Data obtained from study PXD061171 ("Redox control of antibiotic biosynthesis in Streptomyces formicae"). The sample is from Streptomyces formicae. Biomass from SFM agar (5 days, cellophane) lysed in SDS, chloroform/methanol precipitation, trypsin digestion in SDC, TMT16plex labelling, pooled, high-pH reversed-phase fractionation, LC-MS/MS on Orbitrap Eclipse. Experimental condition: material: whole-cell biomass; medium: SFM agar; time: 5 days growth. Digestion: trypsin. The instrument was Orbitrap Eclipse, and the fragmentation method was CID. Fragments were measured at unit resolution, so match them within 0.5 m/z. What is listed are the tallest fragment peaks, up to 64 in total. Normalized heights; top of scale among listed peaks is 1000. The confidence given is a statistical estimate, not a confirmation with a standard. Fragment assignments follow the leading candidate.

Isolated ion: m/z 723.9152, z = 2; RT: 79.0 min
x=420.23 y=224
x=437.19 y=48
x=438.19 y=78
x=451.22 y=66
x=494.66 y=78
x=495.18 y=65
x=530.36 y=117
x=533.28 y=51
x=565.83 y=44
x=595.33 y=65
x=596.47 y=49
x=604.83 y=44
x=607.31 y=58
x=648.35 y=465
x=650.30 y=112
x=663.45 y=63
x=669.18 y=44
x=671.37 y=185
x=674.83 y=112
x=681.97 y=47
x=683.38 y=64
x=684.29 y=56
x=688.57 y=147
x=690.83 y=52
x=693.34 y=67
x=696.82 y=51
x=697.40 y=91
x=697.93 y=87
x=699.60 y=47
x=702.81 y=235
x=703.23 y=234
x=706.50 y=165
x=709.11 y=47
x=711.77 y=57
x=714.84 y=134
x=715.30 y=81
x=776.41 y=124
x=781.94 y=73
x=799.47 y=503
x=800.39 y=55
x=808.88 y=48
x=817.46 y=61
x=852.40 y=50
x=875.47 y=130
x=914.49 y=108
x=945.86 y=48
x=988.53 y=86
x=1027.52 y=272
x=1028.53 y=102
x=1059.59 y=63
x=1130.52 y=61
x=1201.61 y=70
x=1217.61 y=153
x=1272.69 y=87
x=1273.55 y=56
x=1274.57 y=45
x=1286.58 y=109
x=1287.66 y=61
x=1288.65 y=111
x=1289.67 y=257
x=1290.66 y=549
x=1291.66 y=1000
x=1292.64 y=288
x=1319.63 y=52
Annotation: 671.37 y7+ | 799.47 y8+ +Q | 914.49 y9+ +D | 1027.52 y10+ +I | 420.23 b1+ +(tmtpro)-D | 533.28 b2+ +I | 648.35 b3+ +D | 776.41 b4+ +Q | 875.47 b5+ +V | 988.53 b6+ +L | 1059.59 b7+ +A | 1130.52 b8+ +A | 1201.61 b9+ +A | 1272.69 b10+ +A | 714.84 parent-H2O++ | 800.39 y8+ 13C | 1028.53 y10+ 13C | 1273.55 b10+ 13C
Top hit: (tmtpro)-DIDQVLAAAAR (99%)
Modified residues: a TMTpro tag on the N-terminus
Molecular formula: C56[13C]7H108N16[15N]2O20
Calculated mass: 1445.8163 Da
Error: -0.3 ppm
Share of listed intensity explained: 34%
Bonds covered: 10 of 10
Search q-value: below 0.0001
Organism: Streptomyces formicae
Observed mass: 1445.816 Da
Order not fixed by the main ion series: none